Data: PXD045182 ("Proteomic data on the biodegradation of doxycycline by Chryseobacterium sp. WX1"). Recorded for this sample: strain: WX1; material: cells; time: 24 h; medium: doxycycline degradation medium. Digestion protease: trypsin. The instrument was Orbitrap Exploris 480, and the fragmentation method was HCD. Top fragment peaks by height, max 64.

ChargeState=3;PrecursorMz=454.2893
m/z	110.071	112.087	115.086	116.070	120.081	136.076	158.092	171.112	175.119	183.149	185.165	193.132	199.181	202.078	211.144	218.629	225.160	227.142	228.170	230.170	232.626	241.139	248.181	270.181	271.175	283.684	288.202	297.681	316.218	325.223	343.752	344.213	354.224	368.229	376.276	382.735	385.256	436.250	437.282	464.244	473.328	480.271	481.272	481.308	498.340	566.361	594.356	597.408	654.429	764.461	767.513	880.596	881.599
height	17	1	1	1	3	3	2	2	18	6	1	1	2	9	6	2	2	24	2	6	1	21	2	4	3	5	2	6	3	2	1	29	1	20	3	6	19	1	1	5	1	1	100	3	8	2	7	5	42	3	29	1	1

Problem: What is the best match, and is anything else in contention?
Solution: [+229.1629]-NHILGVIPLR
Certainty: 0.90

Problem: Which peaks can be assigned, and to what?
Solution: imm. H 110.071, imm. R-17 112.087, y1-17 158.092, internal LG 171.112, y1 175.119, internal IP-28 183.149, y3(2+) 193.132, internal IP 211.144, tag ion 230.170, b2-17(2+) 232.626, b2(2+) 241.139, internal LGV 270.181, y2-17 271.175, y2 288.202, b3(2+) 297.681, a1 316.218, b1 344.213, b4(2+) 354.224, y3-17 368.229, b5(2+) 382.735, y3 385.256, b2-17 464.244, b2 481.272, y4-17 481.308, y4 498.340, a3 566.361, b3 594.356, y5 597.408, y6 654.429, b5 764.461, y7 767.513, y8 880.596, y8+i 881.599

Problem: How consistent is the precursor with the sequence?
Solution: The calculated m/z is 454.2924, so the error is -6.8 ppm.